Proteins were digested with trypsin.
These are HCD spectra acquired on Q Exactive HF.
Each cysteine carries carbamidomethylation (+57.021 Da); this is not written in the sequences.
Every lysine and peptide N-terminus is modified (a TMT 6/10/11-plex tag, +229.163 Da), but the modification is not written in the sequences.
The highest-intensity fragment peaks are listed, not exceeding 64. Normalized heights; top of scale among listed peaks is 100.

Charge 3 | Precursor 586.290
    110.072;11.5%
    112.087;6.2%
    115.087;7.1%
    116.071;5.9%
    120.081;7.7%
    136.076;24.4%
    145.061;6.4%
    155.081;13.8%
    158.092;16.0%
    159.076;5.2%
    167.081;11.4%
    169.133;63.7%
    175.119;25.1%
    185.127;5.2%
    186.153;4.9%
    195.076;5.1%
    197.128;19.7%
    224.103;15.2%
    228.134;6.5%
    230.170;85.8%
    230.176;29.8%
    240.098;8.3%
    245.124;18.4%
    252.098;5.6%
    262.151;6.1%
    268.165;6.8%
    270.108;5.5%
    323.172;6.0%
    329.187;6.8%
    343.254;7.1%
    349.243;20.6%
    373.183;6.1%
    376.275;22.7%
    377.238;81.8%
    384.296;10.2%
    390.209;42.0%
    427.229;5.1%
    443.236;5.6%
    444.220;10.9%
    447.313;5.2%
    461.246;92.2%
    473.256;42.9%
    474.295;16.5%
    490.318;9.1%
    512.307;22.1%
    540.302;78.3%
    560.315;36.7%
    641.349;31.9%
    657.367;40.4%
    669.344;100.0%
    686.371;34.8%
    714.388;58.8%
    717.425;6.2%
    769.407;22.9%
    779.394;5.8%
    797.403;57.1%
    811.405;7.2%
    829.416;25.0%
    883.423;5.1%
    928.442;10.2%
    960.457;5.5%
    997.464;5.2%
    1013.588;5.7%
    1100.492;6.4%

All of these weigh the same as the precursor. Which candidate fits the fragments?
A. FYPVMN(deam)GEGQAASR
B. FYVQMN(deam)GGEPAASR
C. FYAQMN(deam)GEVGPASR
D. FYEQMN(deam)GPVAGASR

Option D, FYEQMN(deam)GPVAGASR.

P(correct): 99%
Labelled peaks:
ion	m/z
b3	669.34
y5	461.25
intact tag	230.17
b1	377.24
b2	540.30
internal-PV-CO	169.13
y8	714.39
b4	797.40
y4	390.21
y7	657.37
y6	560.32
a3	641.35
y1	175.12
y9	829.42
imm Y	136.08
a4	769.41
a2	512.31
a1	349.24
internal-PV	197.13
y2-NH3	245.12
y1-NH3	158.09
internal-GP	155.08
y5-NH3	444.22
b5	928.44
imm F	120.08
y9-H2O	811.41
internal-PVA	268.17
y7 2+	329.19
internal-VAG	228.13
b7	1100.49
imm R-NH3	112.09
y2	262.15
y4-NH3	373.18
b4-H2O	779.39
y5-H2O	443.24
y10	960.46
internal-N(deam)GP	270.11
internal-AS	159.08